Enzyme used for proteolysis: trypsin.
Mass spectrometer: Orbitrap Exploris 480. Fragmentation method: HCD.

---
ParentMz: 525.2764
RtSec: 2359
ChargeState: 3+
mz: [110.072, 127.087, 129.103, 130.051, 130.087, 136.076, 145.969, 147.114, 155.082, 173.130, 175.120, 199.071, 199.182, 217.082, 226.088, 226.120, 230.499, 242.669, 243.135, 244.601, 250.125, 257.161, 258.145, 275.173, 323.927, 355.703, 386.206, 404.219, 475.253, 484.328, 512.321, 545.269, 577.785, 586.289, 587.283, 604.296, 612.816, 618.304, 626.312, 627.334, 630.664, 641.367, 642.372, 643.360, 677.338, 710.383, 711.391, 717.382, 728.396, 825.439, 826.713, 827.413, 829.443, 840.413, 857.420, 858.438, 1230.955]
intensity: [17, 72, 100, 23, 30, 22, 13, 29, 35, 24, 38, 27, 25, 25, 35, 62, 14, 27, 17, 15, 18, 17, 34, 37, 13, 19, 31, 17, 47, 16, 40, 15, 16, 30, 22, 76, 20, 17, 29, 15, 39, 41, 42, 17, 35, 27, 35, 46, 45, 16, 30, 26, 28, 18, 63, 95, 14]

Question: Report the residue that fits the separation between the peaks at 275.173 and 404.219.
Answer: With a residue mass of 129.043, glutamate (E) matches the gap of 129.046.

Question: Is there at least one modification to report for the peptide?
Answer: The answer is no.

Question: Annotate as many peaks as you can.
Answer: 147.114 y1, 275.173 y2, 404.219 y3, 475.253 y4, 604.296 y5, 717.382 y6, 512.321 b4, 641.367 b5, 728.396 b6, 129.103 y1-H2O, 130.087 y1-NH3, 257.161 y2-H2O, 258.145 y2-NH3, 386.206 y3-H2O, 586.289 y5-H2O, 127.087 b2-NH3(2+), 710.383 b6-H2O, 840.413 b7-NH3, 484.328 a4

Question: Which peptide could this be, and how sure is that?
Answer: IRELESELEAEQK
Probability correct: 99%
Next best: -

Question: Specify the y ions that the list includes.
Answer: y1, y2, y3, y4, y5 and y6.

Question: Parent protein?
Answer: Myosin-3 (LOC110075072, A0ABM5FM89, Pogona vitticeps), residues 1858 to 1870.

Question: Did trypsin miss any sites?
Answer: The missed-cleavage count is 1, with no cut after R2.